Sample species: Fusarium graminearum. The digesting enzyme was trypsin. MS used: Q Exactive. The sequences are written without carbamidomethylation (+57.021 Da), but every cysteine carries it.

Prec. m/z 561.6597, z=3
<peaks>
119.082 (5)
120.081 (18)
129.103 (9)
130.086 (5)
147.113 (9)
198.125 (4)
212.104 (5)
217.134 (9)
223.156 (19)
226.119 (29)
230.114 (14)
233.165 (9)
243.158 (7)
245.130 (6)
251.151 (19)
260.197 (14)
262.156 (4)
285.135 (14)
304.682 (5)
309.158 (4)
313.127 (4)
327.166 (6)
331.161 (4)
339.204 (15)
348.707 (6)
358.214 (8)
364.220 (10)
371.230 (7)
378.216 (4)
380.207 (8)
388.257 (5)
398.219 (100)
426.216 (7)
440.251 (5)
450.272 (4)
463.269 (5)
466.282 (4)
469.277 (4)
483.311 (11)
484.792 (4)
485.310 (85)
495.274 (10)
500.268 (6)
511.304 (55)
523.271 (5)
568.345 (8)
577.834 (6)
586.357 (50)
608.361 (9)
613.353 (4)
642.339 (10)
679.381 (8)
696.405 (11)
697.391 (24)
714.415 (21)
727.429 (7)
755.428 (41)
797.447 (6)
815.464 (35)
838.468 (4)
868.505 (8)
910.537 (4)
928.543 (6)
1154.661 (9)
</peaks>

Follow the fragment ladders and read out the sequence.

The precursor m/z of 561.6597 at charge 3+ translates to a neutral mass of 1681.957 Da.

y series, C-terminal end first, starting from the mass of water plus a proton (19.018):
y1 147.113: +128.095 = K
y2 260.197: +113.084 = L/I
y3 388.257: +128.060 = Q
y4 485.310: +97.053 = P
y5 586.357: +101.047 = T
y6 714.415: +128.058 = Q
y7 815.464: +101.049 = T
y8 928.543: +113.079 = L/I
MH+ minus the last y ion: 754.42 = an unread stretch

Beginning at a proton (1.007), read the b ions from the N-terminus:
b? 398.219: +397.212 = an unread stretch
b? 511.304: +113.085 = L/I
b? 608.361: +97.057 = P
b? 755.428: +147.067 = F
b? 868.505: +113.077 = L/I

These singly charged ions give only part of the sequence: <gap 397.212>LPFLTQTPQLK. L = Leu or Ile.

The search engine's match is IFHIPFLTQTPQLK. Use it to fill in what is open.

397.212 Da is IFH, whose residues add up to 397.211.
Whole peptide: calculated 1681.956 Da, measured 1681.957.

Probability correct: 0.99
Ions assigned: 398.219 b3 | 485.310 y4 | 511.304 b4 | 586.357 y5 | 755.428 b6 | 815.464 y7 | 226.119 int. PQ | 697.391 y6-NH3 | 714.415 y6 | 251.151 int. HI | 223.156 int. HI-CO | 120.081 imm. F | 339.204 int. PQL | 260.197 y2 | 285.135 int. FH | 230.114 int. TQ | 483.311 a4 | 696.405 y6-H2O | 495.274 int. FHIP | 217.134 int. PF-CO | 608.361 b5 | 1154.661 y10-H2O | 147.113 y1 | 129.103 y1-H2O | 233.165 a2 | 868.505 b7 | 380.207 b3-H2O | 358.214 int. IPF | 568.345 y5-H2O | 371.230 y3-NH3 | 243.158 y4²⁺ | 727.429 a6 | 348.707 y6-H2O²⁺ | 327.166 int. QTP | 577.834 y10-H2O²⁺ | 928.543 y8 | 245.130 int. PF | 797.447 y7-H2O | 440.251 int. TPQL | 130.086 y1-NH3 | 388.257 y3 | 304.682 b5²⁺ | 212.104 int. TQ-H2O | 331.161 int. TQT | 198.125 int. PQ-CO | 309.158 int. QTP-H2O | 910.537 y8-H2O | 378.216 b6²⁺